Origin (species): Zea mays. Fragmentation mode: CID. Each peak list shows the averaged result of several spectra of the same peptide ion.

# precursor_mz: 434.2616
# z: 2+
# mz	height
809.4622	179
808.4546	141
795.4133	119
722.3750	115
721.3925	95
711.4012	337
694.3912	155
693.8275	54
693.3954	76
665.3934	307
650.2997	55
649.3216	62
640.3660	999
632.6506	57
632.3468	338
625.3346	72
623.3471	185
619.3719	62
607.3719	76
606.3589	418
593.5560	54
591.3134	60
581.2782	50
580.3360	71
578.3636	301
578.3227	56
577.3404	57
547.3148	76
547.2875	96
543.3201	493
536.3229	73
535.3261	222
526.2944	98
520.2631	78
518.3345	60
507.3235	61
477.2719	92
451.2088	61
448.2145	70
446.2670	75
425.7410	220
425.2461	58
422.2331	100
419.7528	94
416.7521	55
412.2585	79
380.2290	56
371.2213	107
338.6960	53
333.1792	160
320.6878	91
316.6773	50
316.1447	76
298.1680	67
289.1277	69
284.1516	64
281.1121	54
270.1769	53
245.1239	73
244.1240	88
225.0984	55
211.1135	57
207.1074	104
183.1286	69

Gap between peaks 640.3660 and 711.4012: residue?
gap=71.0352; residue=alanine (A); residue mass=71.0371

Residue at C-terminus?
Arginine, R.

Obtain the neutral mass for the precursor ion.
A neutral mass of 866.509 Da follows from (m/z − 1.00728) × 2.

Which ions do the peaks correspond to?
211.1135 = b2-NH3+ | 245.1239 = y2-NH3+ | 320.6878 = y6++ | 333.1792 = y3+ | 338.6960 = b7-NH3++ | 422.2331 = b4+ | 425.2461 = parent-H2O++ | 425.7410 = parent-NH3++ | 446.2670 = y4+ | 526.2944 = y5-NH3+ | 535.3261 = b5+ | 536.3229 = b5+ 13C | 543.3201 = y5+ | 578.3636 = a6+ | 606.3589 = b6+ | 607.3719 = b6+ 13C | 623.3471 = y6-NH3+ | 640.3660 = y6+ | 665.3934 = a7+ | 693.3954 = b7+ | 694.3912 = y7-NH3+ | 711.4012 = y7+

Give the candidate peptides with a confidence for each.
* RAPPLASR - secure

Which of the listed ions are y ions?
y3, y4, y5, y6 and y7.

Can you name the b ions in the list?
b4, b5, b6 and b7.

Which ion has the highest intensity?
What appears at m/z 640.3660 is y6+, namely the last 6 residues (PPLASR), charge 1+.

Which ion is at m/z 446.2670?
m/z 446.2670 is due to y4+, that is, the last 4 residues (LASR), charge 1+.